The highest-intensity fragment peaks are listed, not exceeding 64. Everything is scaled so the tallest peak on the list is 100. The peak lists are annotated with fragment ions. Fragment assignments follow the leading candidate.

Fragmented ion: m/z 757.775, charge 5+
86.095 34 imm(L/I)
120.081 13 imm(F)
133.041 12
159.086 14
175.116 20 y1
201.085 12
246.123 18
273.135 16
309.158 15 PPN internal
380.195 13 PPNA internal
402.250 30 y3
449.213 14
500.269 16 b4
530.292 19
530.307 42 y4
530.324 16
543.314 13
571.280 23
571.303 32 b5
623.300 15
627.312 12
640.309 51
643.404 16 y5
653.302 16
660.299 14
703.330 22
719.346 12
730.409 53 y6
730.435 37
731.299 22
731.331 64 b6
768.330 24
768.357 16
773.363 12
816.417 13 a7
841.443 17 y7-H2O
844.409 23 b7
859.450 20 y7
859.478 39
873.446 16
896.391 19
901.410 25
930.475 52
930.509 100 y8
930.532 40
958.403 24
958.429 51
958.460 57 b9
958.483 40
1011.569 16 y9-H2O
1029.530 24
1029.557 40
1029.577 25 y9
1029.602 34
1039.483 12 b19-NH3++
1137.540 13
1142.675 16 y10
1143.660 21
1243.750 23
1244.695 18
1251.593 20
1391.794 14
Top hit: RQQSAC[+57.0215]IGGPPNAC[+57.0215]LDQLQNWFTIVAESLQQVR [very likely]
Modified residues: carbamidomethylation on C6 and carbamidomethylation on C14
Source protein: Signal transducer and activator of transcription 1-alpha/beta (STAT1, P42224)
Residues: 242-274
Taxon: Homo sapiens
Observed mass: 3783.839 Da
Residues the ladder does not order: R1-S4, P10-T23, Q31-V32

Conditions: The sample was sourced from Homo sapiens. Deep one-shot shotgun proteome profiling of an adult human dermal fibroblast cell line using a two-meter monolithic silica C18 capillary column without prefractionation. Triplicate measurements were merged to build a customised protein database for a project on iPS cells. The digest was prepared with trypsin. Instrument of acquisition: TripleTOF 5600.